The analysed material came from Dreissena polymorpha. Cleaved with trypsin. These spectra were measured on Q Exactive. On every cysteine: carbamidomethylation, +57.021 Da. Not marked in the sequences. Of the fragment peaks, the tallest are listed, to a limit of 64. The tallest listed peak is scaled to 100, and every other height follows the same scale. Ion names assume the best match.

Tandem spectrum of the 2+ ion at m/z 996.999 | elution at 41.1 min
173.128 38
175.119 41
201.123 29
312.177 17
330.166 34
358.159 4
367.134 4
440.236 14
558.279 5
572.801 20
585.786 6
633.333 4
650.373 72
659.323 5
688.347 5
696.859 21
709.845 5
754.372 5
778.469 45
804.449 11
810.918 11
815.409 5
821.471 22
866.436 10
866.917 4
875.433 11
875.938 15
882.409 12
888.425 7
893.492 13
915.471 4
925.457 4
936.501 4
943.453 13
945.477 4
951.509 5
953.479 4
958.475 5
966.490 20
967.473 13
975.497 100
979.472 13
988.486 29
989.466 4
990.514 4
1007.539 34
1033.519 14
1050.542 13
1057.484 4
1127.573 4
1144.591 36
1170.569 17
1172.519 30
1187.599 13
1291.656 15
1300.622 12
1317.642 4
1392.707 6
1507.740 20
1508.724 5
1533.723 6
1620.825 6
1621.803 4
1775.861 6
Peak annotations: none made
Putative peptide: no peptide assigned
Observed mass: 1991.983 Da